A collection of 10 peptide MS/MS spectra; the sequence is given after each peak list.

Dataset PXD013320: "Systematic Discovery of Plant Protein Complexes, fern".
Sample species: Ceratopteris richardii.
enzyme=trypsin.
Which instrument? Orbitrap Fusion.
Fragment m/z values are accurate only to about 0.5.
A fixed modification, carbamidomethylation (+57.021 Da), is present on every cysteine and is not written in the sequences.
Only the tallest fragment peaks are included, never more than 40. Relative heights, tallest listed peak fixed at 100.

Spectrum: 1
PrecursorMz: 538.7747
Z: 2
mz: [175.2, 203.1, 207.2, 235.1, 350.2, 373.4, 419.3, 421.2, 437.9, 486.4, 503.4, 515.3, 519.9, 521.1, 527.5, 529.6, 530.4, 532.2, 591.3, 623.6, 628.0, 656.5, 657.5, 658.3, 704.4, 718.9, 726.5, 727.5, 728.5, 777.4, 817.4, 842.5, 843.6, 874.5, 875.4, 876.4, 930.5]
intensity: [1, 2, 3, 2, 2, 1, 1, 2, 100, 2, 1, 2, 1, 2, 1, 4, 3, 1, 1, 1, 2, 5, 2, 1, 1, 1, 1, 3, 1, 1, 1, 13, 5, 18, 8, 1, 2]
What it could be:
1. AMPNMLMLR (0.90)
Peak labels: 874.5 -> y7; 437.9 -> y7++; 203.1 -> b2 +AM; 875.4 -> y7 isotope

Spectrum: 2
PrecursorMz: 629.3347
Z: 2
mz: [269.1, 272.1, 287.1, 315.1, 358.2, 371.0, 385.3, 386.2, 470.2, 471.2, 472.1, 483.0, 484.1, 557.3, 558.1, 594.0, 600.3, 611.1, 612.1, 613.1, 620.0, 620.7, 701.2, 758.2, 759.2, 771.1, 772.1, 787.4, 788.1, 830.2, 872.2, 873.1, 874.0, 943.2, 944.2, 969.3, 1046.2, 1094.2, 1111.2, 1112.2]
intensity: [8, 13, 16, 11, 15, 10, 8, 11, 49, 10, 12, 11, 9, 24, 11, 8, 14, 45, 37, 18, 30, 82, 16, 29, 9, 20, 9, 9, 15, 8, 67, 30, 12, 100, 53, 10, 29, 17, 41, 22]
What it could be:
1. GSGIANQCPIIK (0.99)
Peak labels: 470.2 -> y4; 758.2 -> y6 +QC; 872.2 -> y7 +N; 943.2 -> y8 +A; 557.3 -> y10++ +GI; 788.1 -> b8; 1111.2 -> b11 +PII; 483.0 -> b6-NH3; 771.1 -> b8-NH3; 1094.2 -> b11-NH3; 472.1 -> y8++ or a6; 620.0 -> p-H2O++; 471.2 -> y4 isotope; 759.2 -> y6 isotope; 772.1 -> b8-NH3 isotope; 873.1 -> y7 isotope; 944.2 -> y8 isotope; 1112.2 -> b11 isotope

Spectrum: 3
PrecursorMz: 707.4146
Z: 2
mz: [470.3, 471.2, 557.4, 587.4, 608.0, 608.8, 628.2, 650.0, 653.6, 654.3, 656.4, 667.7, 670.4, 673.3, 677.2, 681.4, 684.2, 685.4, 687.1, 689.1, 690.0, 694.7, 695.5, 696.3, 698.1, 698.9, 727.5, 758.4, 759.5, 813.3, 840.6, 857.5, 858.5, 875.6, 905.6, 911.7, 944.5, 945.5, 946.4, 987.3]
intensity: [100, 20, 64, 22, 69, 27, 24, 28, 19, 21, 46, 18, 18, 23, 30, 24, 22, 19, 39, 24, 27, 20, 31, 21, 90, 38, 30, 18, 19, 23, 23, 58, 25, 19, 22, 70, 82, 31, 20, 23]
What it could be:
1. AFNAVALAVSPVVR (0.90)
Peak labels: 470.3 -> y4; 557.4 -> y5 +S; 656.4 -> y6 +V; 727.5 -> y7 +A; 840.6 -> y8 +L; 911.7 -> y9 +A; 758.4 -> b8; 857.5 -> b9 +V; 944.5 -> b10 +S; 670.4 -> b7-NH3; 698.1 -> p-H2O++; 471.2 -> y4 isotope; 858.5 -> b9 isotope; 945.5 -> b10 isotope

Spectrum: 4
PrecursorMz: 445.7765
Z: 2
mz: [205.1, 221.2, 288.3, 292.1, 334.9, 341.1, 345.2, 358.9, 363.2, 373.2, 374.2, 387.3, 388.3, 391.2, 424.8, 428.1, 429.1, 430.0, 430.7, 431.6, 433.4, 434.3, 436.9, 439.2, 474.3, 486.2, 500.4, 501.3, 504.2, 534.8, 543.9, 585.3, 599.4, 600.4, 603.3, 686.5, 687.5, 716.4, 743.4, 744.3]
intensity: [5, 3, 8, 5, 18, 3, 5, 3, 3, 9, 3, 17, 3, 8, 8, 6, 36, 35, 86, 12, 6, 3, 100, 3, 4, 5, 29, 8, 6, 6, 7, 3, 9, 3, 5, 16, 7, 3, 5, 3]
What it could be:
1. FGSVLVLR (0.99)
Peak labels: 288.3 -> y2 +LR; 387.3 -> y3 +V; 500.4 -> y4 +L; 599.4 -> y5 +V; 686.5 -> y6 +S; 743.4 -> y7 +G; 205.1 -> b2 +FG; 292.1 -> b3 +S; 391.2 -> b4 +V; 504.2 -> b5 +L; 603.3 -> b6 +V; 716.4 -> b7 +L; 334.9 -> y6-H2O++; 373.2 -> b4-H2O; 486.2 -> b5-H2O; 585.3 -> b6-H2O; 436.9 -> p-H2O++; 374.2 -> b4-H2O isotope; 388.3 -> y3 isotope; 501.3 -> y4 isotope; 600.4 -> y5 isotope; 687.5 -> y6 isotope

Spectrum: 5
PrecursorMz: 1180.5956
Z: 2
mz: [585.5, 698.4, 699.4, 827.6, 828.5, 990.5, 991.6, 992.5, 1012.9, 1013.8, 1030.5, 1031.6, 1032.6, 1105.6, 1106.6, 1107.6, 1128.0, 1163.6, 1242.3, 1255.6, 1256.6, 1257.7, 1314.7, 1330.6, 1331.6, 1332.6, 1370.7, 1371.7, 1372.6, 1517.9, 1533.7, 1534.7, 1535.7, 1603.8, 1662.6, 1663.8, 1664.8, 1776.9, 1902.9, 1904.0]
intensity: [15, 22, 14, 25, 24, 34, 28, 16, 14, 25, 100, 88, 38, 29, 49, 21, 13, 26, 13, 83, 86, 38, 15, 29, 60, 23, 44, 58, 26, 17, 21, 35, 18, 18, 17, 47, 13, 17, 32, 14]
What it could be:
1. MVQLLIEYDPQPPYDVGAPSK (0.90)
Peak labels: 1030.5 -> y10; 1255.6 -> y12 +PQ; 1370.7 -> y13 +D; 1533.7 -> y14 +Y; 585.5 -> b5; 698.4 -> b6 +I; 827.6 -> b7 +E; 990.5 -> b8 +Y; 1105.6 -> b9 +D; 1330.6 -> b11 +PQ

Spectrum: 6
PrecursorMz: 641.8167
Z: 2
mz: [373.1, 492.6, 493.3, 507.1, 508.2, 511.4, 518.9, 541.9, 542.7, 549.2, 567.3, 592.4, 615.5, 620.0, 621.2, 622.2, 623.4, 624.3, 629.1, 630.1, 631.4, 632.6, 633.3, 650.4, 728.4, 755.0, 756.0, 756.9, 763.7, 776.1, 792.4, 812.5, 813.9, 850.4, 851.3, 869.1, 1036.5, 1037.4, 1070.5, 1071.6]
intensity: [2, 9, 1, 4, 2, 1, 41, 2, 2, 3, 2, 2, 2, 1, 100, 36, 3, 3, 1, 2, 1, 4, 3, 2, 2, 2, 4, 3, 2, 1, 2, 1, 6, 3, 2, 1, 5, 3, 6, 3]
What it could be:
1. VFPFSGDMLNR (0.90)
Peak labels: 1036.5 -> y9; 518.9 -> y9++; 1037.4 -> y9 isotope

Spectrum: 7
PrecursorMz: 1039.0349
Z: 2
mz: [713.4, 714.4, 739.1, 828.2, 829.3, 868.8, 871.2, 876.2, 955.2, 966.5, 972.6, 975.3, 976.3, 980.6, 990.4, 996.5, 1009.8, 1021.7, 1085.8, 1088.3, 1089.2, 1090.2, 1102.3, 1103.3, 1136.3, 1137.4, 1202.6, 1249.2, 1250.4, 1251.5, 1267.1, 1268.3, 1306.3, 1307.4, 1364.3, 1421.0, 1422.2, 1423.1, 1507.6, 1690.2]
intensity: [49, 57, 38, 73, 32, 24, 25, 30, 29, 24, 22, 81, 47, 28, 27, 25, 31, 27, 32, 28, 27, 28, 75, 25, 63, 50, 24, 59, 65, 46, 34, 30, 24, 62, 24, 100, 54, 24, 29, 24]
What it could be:
1. ALEAYEQALLFDPNNAVAK (0.90)
Peak labels: 828.2 -> y8; 975.3 -> y9 +F; 1088.3 -> y10 +L; 876.2 -> b8; 1102.3 -> b10 +LL; 1364.3 -> b12 +FD; 829.3 -> y8 isotope; 976.3 -> y9 isotope; 1103.3 -> b10 isotope

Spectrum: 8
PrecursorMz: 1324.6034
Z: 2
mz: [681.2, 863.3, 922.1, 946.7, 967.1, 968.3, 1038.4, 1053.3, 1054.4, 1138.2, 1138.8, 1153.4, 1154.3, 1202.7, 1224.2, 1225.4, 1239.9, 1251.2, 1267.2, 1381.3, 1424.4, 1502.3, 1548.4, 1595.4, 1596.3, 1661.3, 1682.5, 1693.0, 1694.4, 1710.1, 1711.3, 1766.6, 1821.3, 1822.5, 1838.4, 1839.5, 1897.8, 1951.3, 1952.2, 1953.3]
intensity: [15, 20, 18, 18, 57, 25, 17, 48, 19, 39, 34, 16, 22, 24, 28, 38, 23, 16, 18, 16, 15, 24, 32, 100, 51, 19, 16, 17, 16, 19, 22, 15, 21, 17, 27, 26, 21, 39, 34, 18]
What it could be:
1. FPQPQVIQDNEQAWSQDDEFAR (0.90)
Peak labels: 967.1 -> y8; 1153.4 -> y9 +W; 1224.2 -> y10 +A; 1595.4 -> y13 +NEQ; 1838.4 -> y15 +QD; 1138.2 -> y19++; 1202.7 -> y20++ +Q; 1251.2 -> y21++ +P; 1053.3 -> b9; 1424.4 -> b12 +NEQ; 968.3 -> y8 isotope; 1054.4 -> b9 isotope; 1596.3 -> y13 isotope; 1839.5 -> y15 isotope

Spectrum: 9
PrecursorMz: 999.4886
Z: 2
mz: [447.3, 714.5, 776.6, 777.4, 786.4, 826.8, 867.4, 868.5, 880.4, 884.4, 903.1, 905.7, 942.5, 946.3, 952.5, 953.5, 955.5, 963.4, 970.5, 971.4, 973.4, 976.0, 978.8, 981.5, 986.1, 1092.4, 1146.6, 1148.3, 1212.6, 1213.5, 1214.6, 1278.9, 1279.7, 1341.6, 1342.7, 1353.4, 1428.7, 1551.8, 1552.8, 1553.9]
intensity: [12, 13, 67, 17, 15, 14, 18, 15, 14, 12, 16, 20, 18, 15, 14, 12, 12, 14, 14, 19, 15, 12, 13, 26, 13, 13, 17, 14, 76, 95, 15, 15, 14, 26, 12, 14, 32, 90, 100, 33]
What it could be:
1. EM[Oxidation]GLPLEPYSWYLDLR (0.90)
Peak labels: 952.5 -> y7; 1212.6 -> y9 +PY; 1341.6 -> y10 +E; 1551.8 -> y12 +PL; 776.6 -> y12++; 447.3 -> b4; 786.4 -> b7 +PLE; 1342.7 -> y10 isotope; 1552.8 -> y12 isotope

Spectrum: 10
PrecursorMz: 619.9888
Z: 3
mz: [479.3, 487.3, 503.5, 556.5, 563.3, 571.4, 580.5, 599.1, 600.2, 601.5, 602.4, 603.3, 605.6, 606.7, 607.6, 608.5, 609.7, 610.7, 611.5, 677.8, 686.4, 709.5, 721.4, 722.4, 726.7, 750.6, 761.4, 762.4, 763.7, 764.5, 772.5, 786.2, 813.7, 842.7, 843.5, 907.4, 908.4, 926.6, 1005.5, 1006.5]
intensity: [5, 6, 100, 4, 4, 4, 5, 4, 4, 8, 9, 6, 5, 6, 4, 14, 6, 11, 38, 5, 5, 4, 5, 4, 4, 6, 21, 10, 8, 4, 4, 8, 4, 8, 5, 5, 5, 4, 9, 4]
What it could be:
1. REGVELLNDDVMQALR (0.90)
Peak labels: 487.3 -> y4; 686.4 -> b12++